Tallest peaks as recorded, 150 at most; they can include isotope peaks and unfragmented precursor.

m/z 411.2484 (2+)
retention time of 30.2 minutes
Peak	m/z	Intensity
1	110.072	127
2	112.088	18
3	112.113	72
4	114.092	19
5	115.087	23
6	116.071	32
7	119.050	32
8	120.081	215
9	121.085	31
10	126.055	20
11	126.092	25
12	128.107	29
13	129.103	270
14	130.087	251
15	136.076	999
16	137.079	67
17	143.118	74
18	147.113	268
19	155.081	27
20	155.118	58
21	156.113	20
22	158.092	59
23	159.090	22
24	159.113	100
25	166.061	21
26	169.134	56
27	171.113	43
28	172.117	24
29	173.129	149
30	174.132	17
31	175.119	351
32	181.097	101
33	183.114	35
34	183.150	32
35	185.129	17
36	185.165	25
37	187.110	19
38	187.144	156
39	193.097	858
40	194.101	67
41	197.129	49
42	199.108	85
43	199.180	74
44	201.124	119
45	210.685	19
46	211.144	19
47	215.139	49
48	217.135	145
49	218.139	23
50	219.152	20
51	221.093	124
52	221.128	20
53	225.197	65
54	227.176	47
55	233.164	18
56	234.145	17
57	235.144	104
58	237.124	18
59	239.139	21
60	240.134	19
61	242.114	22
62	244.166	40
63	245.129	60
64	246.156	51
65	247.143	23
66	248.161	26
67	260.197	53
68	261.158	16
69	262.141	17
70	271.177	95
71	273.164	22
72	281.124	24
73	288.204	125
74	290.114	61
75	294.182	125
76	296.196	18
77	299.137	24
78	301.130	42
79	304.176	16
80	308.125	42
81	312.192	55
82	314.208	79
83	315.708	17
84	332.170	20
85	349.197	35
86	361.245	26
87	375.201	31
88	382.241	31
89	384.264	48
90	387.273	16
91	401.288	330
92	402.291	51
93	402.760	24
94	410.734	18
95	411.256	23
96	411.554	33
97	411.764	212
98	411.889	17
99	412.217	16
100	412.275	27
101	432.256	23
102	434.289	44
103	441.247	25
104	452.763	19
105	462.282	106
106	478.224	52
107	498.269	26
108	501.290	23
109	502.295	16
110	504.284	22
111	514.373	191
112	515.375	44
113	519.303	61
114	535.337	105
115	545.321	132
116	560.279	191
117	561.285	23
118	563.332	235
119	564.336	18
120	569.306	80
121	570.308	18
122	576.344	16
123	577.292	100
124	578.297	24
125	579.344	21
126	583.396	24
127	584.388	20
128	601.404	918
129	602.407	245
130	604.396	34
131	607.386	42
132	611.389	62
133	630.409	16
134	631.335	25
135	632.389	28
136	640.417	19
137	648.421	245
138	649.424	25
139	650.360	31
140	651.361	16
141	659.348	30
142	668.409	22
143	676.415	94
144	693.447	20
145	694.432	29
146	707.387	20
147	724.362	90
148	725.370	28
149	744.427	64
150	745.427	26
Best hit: GYSLLIR
How sure: 98%
Error: +1.9 ppm
Share of listed intensity explained: 45%
Backbone bonds with an ion: 5 of 6
From protein: Mitochondrial ribonuclease P catalytic subunit (PRORP, O15091)
Observed mass: 820.482 Da
Fragment annotation:
112.088,R-NH3 immonium
136.076,Y immonium
137.079,Y immonium iso1
158.092,y1-NH3+
173.129,int(SL-CO)
174.132,int(SL-CO) iso1
175.119,y1+
183.114,int(SL-H2O)
193.097,a2+
194.101,a2+ iso1
199.180,int(LL-CO)
201.124,int(SL)
221.093,b2+
227.176,int(LL)
271.177,y2-NH3+
288.204,y2+
290.114,b3-H2O+
296.196,int(SLL-H2O)
308.125,b3+
314.208,int(SLL)
384.264,y3-NH3+
401.288,y3+
402.291,y3+ iso1
514.373,y4+
515.375,y4+ iso1
583.396,y5-H2O+
601.404,y5+
602.407,y5+ iso1

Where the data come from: The biological source of the sample is Homo sapiens. Sample conditions: strain: HEK293T; material: cells; treatment: bait: NME4. The protease here was trypsin. Acquisition details: instrument Q Exactive HF, fragmentation HCD.